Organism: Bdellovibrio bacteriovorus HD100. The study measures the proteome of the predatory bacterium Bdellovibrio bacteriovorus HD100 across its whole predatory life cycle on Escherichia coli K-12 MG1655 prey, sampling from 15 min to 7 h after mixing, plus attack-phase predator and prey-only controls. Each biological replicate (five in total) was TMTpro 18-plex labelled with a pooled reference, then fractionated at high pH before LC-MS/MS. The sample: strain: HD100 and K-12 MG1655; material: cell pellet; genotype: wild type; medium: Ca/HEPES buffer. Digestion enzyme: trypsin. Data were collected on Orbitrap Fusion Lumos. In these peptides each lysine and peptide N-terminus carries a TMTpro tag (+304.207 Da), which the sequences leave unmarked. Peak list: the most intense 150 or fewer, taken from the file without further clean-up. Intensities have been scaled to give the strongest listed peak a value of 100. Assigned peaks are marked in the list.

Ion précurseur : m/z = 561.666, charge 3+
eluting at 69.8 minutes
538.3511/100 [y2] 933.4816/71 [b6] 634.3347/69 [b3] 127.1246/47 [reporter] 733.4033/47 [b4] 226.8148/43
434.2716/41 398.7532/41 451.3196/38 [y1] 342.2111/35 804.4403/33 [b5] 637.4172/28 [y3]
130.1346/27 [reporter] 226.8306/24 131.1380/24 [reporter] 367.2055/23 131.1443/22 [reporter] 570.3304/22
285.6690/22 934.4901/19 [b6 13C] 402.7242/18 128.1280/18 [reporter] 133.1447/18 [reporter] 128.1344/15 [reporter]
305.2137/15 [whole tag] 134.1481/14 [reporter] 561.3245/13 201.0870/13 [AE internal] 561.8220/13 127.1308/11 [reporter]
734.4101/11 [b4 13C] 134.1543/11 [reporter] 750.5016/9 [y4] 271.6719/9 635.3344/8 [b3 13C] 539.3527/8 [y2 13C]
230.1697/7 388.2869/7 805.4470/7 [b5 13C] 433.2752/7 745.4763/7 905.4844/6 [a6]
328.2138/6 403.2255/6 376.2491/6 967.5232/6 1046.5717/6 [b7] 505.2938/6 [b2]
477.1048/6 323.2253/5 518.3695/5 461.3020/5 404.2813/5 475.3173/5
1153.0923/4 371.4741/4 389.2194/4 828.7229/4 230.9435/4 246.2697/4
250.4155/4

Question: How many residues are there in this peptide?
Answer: The peptide has 10 residues.

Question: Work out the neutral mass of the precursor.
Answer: Neutral mass: 1681.976 Da; formula: (m/z − 1.00728) × 3.

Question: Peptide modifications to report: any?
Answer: No.

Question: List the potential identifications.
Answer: {"EAEVAELVSK": 0.99}

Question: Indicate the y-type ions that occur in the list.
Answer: y1, y2, y3 and y4.